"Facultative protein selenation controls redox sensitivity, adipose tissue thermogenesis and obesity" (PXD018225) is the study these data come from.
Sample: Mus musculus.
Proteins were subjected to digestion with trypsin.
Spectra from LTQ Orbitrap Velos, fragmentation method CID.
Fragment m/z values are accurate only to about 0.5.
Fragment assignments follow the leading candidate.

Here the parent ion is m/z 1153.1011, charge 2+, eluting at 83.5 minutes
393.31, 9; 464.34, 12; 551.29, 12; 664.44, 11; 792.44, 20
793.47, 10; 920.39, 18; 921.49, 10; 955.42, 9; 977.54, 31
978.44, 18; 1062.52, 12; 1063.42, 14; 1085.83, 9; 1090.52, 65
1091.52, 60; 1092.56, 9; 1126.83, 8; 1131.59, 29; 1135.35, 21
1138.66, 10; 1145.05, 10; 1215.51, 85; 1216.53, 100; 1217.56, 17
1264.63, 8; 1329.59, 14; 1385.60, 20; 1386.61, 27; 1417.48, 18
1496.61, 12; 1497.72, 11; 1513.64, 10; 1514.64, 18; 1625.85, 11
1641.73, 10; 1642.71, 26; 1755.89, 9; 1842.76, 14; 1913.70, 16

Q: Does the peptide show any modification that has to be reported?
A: Yes. Modification(s): a TMT 6/10/11-plex tag on the N-terminus.

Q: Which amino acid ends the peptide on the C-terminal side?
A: Arginine, written R.

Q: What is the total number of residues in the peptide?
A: It has 19 residues.

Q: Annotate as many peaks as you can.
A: 955.42 (y9), 1215.51 (y11), 1385.60 (y13), 1513.64 (y14), 1641.73 (y15), 393.31 (b1), 464.34 (b2), 551.29 (b3), 664.44 (b4), 792.44 (b5), 920.39 (b6), 977.54 (b7), 1090.52 (b8), 1496.61 (y14-NH3), 1062.52 (a8), 1145.05 (precursor-NH3++), 793.47 (b5 isotope), 921.49 (b6 isotope), 978.44 (b7 isotope), 1497.72 (y14-NH3 isotope)

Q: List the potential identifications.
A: {"[+229.1629]-YASIQQGLPYSGGFFSTPR": "high"}

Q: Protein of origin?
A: AP-5 complex subunit zeta-1 (Ap5z1, Q3U829), residues 185 to 203.

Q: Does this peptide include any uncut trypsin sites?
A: No missed cleavages.

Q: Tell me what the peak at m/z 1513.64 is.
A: It is y14 at m/z 1513.64: the last 14 residues (QGLPYSGGFFSTPR), charge 1+.